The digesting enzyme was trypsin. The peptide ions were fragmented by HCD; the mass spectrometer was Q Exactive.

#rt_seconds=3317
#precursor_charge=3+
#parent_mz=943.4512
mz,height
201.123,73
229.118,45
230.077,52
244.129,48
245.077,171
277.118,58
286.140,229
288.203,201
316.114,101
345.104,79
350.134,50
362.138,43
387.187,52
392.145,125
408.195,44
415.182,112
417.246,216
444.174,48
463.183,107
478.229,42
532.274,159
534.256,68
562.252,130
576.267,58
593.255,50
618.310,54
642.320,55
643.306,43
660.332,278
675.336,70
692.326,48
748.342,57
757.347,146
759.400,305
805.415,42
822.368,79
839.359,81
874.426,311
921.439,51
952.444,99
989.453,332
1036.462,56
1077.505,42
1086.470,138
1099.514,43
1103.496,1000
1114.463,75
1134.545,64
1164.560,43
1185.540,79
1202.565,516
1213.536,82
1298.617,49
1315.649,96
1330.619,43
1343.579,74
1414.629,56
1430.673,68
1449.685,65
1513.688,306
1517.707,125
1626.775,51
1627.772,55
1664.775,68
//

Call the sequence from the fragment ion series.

The precursor m/z of 943.4512 at charge 3+ translates to a neutral mass of 2827.332 Da.

y ladder as read from the C-terminus, with water plus a proton (19.018) as the base:
y2 288.203: +269.185 = a gap consistent with L/I + R
y3 417.246: +129.043 = E
y4 532.274: +115.028 = D
y5 660.332: +128.058 = Q
y6 759.400: +99.068 = V
y7 874.426: +115.026 = D
y8 989.453: +115.027 = D
y9 1103.496: +114.043 = N
y10 1202.565: +99.069 = V
y11 1315.649: +113.084 = L/I
y12 1430.673: +115.024 = D
y13 1517.707: +87.034 = S
y14 1664.775: +147.068 = F
From the final y ion to the full peptide (MH+): 1163.56 = a gap that this step does not resolve

The b-ion series, read from the N-terminus, with a start of 1.007 (one proton):
b? 286.140: +285.133 = a gap consistent with E + R, or V + W
b? 415.182: +129.042 = E
b? 562.252: +147.070 = F
b? 675.336: +113.084 = L/I
b? 822.368: +147.032 = M(+15.99)
b? 921.439: +99.071 = V
b? 1036.462: +115.023 = D
b? 1164.560: +128.098 = K
b? 1513.688: +349.128 = a gap consistent with W + Y
b? 1626.775: +113.087 = L/I

Sequence with mass gaps: {285.133}EFLM(ox)VDKFSDLVNDDVQDE{269.185}. Leu and Ile weigh the same, so both are written L.

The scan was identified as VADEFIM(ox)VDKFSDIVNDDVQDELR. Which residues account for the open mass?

- VAD: calculated 285.132, observed 285.133
- LR: calculated 269.185, observed 269.185
Whole peptide: calculated 2827.322 Da, measured 2827.332.

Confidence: secure, 99%
Explained peaks:
- y2+, 288.203
- y3+, 417.246
- y4+, 532.274
- y5+, 660.332
- y6+, 759.400
- y7+, 874.426
- y8+, 989.453
- y9+, 1103.496
- y10+, 1202.565
- y11+, 1315.649
- y12+, 1430.673
- y13+, 1517.707
- y14+, 1664.775
- y18++, 1077.505
- b3+, 286.140
- b4+, 415.182
- b5+, 562.252
- b6+, 675.336
- b7+, 822.368
- b8+, 921.439
- b9+, 1036.462
- b10+, 1164.560
- b13+, 1513.688
- b13++, 757.347
- b14+, 1626.775
- y5-H2O+, 642.320
- y5-NH3+, 643.306
- y9-NH3+, 1086.470
- y10-NH3+, 1185.540
- y11-NH3+, 1298.617
- b13-CH4SO+, 1449.685
- b13-H2O++, 748.342
- a4+, 387.187
- a5+, 534.256
- int DI-CO, 201.123
- int DI, 229.118
- int ND, 230.077
- int DK, 244.129
- int DE, 245.077
- int EF, 277.118
- int ADE, 316.114
- int NDD, 345.104
- int FSD, 350.134
- int M(ox)VD, 362.138
- int DEF, 392.145
- int FIM(ox), 408.195
- int VNDD, 444.174
- int ADEF, 463.183
- int DKFS, 478.229
- b14+ M+1, 1627.772